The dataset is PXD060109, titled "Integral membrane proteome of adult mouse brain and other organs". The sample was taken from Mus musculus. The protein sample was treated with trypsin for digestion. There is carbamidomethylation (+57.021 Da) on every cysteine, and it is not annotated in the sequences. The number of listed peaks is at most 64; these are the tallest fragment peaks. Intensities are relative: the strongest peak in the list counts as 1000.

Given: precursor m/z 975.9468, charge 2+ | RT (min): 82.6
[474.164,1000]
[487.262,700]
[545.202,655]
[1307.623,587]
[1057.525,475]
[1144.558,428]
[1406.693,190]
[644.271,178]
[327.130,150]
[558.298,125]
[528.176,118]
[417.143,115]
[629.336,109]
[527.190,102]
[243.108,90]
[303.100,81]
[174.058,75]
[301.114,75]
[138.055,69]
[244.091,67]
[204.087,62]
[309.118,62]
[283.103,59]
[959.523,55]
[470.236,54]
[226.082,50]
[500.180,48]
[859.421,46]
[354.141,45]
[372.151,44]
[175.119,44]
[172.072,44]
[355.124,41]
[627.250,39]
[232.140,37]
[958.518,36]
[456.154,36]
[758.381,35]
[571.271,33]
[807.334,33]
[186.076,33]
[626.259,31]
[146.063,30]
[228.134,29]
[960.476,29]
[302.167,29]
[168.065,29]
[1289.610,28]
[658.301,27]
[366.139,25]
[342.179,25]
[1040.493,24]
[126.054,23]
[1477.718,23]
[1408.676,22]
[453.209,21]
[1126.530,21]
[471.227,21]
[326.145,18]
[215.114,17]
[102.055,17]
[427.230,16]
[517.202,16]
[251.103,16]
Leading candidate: [Acetyl]-MENGAVYSPTTEAAPGTGR
How sure: 99%
Could also be: none in contention
Mass error: +0.1 ppm; Intensity explained: 87%; Bond coverage: 16 of 18; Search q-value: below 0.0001; Protein: CKLF-like MARVEL transmembrane domain-containing protein 6 (Cmtm6, Q9CZ69); Protein positions: 1-19; Taxon: Mus musculus; Observed mass: 1949.879 Da; Order not shown by the fragments: P15-T17
Ions assigned:
102.055 → E immonium
146.063 → a1
172.072 → int NG
174.058 → b1
175.119 → y1
215.114 → y2-NH3
226.082 → int EN-H2O
228.134 → int GAV
232.140 → y2
243.108 → int NGA
244.091 → int EN
251.103 → int YS
283.103 → int ENG-H2O
301.114 → int ENG
303.100 → b2
342.179 → int NGAV
372.151 → int ENGA
417.143 → b3
456.154 → b4-H2O
470.236 → y5-NH3
474.164 → b4
487.262 → y5
527.190 → b5-H2O
528.176 → b5-NH3
545.202 → b5
558.298 → y6
571.271 → int PTTEAA
626.259 → b6-H2O
627.250 → b6-NH3
629.336 → y7
644.271 → b6
758.381 → y8
807.334 → b7
859.421 → y9
960.476 → y10
1040.493 → y11-NH3
1057.525 → y11
1144.558 → y12
1289.610 → y13-H2O
1307.623 → y13
1406.693 → y14
1477.718 → y15